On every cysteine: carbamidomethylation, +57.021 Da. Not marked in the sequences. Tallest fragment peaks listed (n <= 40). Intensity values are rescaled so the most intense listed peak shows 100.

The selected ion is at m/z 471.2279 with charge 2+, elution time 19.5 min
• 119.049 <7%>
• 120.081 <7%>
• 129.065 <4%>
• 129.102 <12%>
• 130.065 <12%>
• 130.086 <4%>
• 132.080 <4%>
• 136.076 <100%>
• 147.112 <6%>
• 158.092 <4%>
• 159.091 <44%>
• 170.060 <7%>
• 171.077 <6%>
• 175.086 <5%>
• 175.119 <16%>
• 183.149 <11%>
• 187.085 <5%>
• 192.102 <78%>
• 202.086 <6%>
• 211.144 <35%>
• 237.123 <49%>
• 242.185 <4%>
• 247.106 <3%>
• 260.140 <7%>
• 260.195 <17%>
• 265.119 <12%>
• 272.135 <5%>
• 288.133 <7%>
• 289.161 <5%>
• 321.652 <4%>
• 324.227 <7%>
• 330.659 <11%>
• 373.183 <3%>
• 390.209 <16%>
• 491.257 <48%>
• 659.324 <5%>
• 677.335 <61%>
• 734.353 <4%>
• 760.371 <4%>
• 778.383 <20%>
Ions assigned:
  175.119 y1 +R
  289.161 y2 +N
  390.209 y3 +T
  491.257 y4 +T
  677.335 y5 +W
  778.383 y6 +T
  265.119 b2 +YT
  158.092 y1-NH3
  272.135 y2-NH3
  373.183 y3-NH3
  659.324 y5-H2O
  330.659 y5-NH3++
  760.371 y6-H2O
  247.106 b2-H2O
  237.123 a2
  260.140 internal TW-CO
  288.133 internal TW
  136.076 immonium Y
  159.091 immonium W
Top hit: YTWTTNR
ID confidence: 0.99
Other possibilities: nothing close
Formula: C42H60N12O13
Precursor mass error: +1.0 ppm

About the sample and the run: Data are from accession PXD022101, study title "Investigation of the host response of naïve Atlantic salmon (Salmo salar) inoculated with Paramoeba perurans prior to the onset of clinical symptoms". Sampled organism(s): Salmo salar. Recorded for this sample: material: blood serum. Proteins were digested with trypsin. Which instrument and fragmentation? Q Exactive and HCD.